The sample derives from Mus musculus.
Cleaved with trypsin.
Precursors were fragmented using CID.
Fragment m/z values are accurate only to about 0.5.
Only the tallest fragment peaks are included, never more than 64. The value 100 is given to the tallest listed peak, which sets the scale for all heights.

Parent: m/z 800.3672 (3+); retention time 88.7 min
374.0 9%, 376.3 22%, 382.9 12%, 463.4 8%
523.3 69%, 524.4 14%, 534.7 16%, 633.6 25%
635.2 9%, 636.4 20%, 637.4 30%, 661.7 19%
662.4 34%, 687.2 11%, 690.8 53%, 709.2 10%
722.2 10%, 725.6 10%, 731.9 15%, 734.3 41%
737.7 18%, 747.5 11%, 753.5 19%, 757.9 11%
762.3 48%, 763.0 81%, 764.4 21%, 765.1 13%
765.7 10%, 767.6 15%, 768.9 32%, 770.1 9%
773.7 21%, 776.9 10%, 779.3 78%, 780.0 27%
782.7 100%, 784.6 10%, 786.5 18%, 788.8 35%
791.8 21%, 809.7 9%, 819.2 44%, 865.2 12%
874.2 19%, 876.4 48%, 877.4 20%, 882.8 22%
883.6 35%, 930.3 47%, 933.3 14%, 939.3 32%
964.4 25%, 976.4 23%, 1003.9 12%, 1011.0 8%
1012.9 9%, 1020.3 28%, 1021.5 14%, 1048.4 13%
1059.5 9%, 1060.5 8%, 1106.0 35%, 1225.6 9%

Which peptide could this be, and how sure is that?
* [Acetyl]-M[Oxidation]DGSGEQLGSGGPTSSEQIM[Oxidation]K[TMT6plex] | 99%

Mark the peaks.
y1 (376.3), y2 (523.3), y2 13C (524.4), y9^2 (633.6), b6 (635.2), y3 (636.4), y11^2 (690.8), y12^2 (734.3), y4-NH3 (747.5), y13^2 (762.3), y4 (764.4), y14^2 (819.2), b8 (876.4), b8 13C (877.4), b18^2 or y15^2 (882.8), b9 (933.3), b19^2 (939.3), y17^2 (976.4), b10 (1020.3), b10 13C (1021.5), y19^2 (1048.4), y20^2 (1106.0)

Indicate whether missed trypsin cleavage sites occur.
No.